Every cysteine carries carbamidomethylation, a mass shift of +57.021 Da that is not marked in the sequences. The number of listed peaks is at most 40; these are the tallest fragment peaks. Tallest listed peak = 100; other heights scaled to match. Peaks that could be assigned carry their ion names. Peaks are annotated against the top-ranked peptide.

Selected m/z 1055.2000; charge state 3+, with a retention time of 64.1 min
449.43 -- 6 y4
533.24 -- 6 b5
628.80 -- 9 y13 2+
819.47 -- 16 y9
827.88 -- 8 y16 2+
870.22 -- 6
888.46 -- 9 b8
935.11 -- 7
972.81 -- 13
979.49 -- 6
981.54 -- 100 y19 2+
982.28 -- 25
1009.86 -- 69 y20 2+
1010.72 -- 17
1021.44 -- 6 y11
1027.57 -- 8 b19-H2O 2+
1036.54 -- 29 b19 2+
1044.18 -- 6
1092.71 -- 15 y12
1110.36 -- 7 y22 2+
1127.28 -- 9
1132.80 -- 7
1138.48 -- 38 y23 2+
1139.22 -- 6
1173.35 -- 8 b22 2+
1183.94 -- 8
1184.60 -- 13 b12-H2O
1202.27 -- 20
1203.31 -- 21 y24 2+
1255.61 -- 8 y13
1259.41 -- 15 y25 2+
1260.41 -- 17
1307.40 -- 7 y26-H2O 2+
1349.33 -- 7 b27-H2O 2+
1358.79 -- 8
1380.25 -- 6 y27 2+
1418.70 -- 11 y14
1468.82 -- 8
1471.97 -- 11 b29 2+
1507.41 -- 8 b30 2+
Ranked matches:
  AAFDQLLEGLSGPPLHVYYASDGGNAANLAK(+4) | high
Chemical formula: C142H211[2H]4N37O45
Monoisotopic mass: 3162.5924 Da
Precursor mass error: -4.5 ppm
Bonds covered: 17 of 30
From protein: Sulfite reductase [NADPH] subunit beta (MET5, P47169)
Order not fixed by the main ion series: A1-D4, L10-S11, P13-L15, H16-V17, S21-D22, G23-A27, N28-L29

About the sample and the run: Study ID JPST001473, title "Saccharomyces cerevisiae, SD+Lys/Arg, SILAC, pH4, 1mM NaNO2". The sample was taken from Saccharomyces cerevisiae. Recorded for this sample: material: whole cells; medium: SD medium pH 4.0 with arginine and lysine; time: 1 h; extract: SDS-PAGE gel slice, trypsin digest; silac mix: light untreated control and heavy 1 mM NaNO2. Enzyme used for proteolysis: trypsin. Run on LTQ Orbitrap, fragmented with CID. MS2 resolution: low (0.5 m/z tolerance).